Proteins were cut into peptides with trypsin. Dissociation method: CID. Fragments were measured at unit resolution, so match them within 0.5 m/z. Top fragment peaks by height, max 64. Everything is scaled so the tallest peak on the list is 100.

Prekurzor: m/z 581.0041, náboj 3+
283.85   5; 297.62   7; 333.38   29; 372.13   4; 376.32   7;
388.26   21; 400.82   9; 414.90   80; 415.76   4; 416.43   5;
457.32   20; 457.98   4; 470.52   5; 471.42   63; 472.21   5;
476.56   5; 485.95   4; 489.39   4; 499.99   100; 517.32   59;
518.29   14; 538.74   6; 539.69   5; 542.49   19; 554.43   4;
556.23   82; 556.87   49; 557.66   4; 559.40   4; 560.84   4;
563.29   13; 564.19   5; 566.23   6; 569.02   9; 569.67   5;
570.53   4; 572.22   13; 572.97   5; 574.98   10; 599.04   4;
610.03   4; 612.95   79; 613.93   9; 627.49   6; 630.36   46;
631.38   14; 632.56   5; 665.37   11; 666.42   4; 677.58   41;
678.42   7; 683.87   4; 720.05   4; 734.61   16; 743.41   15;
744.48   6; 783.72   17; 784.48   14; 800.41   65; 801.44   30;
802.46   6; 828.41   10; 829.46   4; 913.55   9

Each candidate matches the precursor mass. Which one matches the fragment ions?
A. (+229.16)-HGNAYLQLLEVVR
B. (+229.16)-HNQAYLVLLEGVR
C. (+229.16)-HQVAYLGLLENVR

C; (+229.16)-HQVAYLGLLENVR. Count of matched b and y ions: 4 for A, 3 for B and 22 for C.

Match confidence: firm, 99%
Peak identities:
b3++	297.62
b4++	333.38
y3	388.26
y7++	400.82
b5++	414.90
y8++	457.32
b6++	471.42
b7++	499.99
y4	517.32
y4 M+1	518.29
b8++	556.23
b9++	612.95
y5	630.36
y5 M+1	631.38
b4	665.37
b4 M+1	666.42
b10++	677.58
b11++	734.61
y6	743.41
y6 M+1	744.48
y7	800.41
y7 M+1	801.44
b5	828.41
b5 M+1	829.46
y8	913.55